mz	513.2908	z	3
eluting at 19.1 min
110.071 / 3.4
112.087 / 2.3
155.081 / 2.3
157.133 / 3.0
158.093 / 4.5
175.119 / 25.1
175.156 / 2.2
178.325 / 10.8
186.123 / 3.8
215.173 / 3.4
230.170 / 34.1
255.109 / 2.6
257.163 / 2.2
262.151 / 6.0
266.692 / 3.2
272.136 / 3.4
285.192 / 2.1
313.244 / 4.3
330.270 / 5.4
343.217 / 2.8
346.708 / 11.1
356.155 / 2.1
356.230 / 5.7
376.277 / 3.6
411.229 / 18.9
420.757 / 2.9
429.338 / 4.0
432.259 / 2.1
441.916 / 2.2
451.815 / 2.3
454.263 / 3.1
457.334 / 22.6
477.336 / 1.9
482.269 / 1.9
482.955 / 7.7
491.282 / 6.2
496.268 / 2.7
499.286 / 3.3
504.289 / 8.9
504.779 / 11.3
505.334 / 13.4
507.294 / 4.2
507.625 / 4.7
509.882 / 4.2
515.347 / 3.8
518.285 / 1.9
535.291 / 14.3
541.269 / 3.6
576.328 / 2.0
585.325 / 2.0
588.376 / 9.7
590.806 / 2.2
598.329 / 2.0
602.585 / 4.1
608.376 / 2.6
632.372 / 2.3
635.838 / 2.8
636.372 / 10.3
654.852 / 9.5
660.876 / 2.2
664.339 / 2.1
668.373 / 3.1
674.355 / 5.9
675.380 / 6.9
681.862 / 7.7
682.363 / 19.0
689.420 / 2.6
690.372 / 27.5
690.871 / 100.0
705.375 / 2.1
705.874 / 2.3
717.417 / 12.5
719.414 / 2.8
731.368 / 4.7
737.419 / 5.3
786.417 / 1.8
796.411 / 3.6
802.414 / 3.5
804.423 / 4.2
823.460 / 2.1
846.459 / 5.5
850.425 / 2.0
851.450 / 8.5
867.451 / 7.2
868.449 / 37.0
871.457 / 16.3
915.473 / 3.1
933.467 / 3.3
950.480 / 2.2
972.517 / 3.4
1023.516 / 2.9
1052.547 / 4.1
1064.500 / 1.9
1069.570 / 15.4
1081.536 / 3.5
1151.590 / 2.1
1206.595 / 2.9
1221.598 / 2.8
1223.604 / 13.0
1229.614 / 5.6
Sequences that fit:
1) K(tmt)VMEEC(cam)K(tmt)R	70%
2) (tmt)-KVMEEC(cam)K(tmt)R	25%
Localization is not certain.
Protein: Vesicle-associated membrane protein-associated protein B/C (VAPB, O95292)
Species: Homo sapiens
Precursor neutral mass: 1536.851 Da
Annotated peaks (first sequence): 112.087 -> Imm-R-17, 158.093 -> y1-17, 175.119 -> y1, 230.170 -> whole tag, 266.692 -> y2^2+, 330.270 -> a1, 346.708 -> y3^2+, 411.229 -> y4^2+, 429.338 -> a2, 457.334 -> b2, 515.347 -> y2-17, 541.269 -> y6^2+, 588.376 -> b3, 590.806 -> y7^2+, 675.380 -> y3-17, 689.420 -> a4, 717.417 -> b4, 804.423 -> y4-17, 846.459 -> b5, 933.467 -> y5-17, 1064.500 -> y6-17, 1081.536 -> y6

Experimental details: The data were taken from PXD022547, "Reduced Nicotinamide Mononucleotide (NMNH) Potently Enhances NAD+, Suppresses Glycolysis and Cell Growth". The biological material was derived from Homo sapiens. Sample details: material: cultured cells. The protease here was trypsin. Measured on Orbitrap Fusion Lumos (HCD).